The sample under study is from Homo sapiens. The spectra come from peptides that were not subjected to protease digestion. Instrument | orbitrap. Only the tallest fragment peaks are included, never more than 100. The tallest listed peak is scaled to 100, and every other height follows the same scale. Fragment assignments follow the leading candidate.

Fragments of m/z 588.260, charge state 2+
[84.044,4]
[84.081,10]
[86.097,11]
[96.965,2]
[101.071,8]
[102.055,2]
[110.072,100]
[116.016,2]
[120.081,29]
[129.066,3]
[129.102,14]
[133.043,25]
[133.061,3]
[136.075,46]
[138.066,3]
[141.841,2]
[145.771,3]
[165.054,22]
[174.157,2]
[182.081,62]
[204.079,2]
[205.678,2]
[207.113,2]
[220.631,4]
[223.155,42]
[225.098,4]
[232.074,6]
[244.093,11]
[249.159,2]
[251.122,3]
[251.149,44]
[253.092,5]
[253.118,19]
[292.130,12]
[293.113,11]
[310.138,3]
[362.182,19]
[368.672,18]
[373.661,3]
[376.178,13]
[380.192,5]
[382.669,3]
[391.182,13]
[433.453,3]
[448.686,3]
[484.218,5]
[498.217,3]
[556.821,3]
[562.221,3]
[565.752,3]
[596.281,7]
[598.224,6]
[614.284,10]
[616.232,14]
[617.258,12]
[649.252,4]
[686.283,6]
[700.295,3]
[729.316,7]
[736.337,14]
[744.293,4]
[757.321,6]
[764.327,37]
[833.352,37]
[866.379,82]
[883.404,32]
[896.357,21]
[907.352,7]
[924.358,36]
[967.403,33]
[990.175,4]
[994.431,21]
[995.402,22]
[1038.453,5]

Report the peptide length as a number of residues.
9 residues.

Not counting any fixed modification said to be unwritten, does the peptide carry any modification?
The answer is no.

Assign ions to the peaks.
182.081 (y1) | 310.138 (y2) | 562.221 (y4) | 649.252 (y5) | 1038.453 (y8) | 251.149 (b2) | 380.192 (b3) | 614.284 (b5) | 376.178 (b6 2+) | 866.379 (b7) | 994.431 (b8) | 292.130 (y2-H2O) | 293.113 (y2-NH3) | 907.352 (y7-H2O) | 362.182 (b3-H2O) | 596.281 (b5-H2O) | 223.155 (a2) | 225.098 (internal SH) | 244.093 (internal DQ) | 253.092 (internal HD) | 84.044 (imm(E-H2O)) | 86.097 (imm(L/I)) | 101.071 (imm(Q)) | 102.055 (imm(E)) | 110.072 (imm(H)) | 120.081 (imm(F)) | 136.075 (imm(Y))

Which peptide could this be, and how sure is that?
HLEFSHDQY, 99%

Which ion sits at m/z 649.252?
It is y5 at m/z 649.252: the last 5 residues (SHDQY), charge 1+.

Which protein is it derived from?
N-acetylneuraminate-9-phosphate synthase (NANS, Q9NR45), residues 87 to 95.

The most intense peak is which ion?
The identity of the m/z 110.072 peak is imm(H): the immonium ion of histidine.